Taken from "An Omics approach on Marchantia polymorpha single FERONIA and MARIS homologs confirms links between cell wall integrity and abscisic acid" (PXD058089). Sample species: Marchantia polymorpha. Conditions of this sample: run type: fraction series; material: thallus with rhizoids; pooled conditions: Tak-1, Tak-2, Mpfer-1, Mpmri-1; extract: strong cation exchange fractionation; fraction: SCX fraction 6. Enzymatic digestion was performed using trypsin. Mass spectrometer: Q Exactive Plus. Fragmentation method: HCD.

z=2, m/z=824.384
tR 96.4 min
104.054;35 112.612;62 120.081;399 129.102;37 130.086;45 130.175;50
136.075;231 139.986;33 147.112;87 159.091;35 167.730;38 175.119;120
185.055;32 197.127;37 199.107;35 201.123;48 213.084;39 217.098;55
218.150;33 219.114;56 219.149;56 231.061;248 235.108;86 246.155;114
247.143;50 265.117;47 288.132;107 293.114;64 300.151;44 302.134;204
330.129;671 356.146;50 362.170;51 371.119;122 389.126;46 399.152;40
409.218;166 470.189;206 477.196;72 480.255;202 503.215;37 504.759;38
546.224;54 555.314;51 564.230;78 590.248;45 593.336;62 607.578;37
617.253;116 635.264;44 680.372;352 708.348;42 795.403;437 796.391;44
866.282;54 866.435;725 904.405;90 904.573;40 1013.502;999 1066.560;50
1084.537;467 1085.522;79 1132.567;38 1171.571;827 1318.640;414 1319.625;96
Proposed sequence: DDVFSAFADSLAYAR
Confidence in the match: 0.99
Modifications: none; Molecular formula: C74H106N18O25; Calculated mass: 1646.7577 Da; Backbone bonds with an ion: 13 of 14; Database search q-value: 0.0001; From protein: Terpene synthase (Mp_3g18500, A0AAF6B280); Protein positions: 212-226; Taxon: Marchantia polymorpha
Ions assigned:
120.081 immonium F
136.075 immonium Y
175.119 y1
201.123 int SL
217.098 int FS-H2O
219.114 int AF
219.149 int VF-CO
231.061 b2
235.108 int FS
246.155 y2
247.143 int VF
302.134 a3
330.129 b3
362.170 int DVF
409.218 y3
477.196 b4
480.255 y4
546.224 b5-H2O
564.230 b5
593.336 y5
617.253 b6-H2O
635.264 b6
680.372 y6
795.403 y7
866.435 y8
1013.502 y9
1084.537 y10
1171.571 y11
1318.640 y12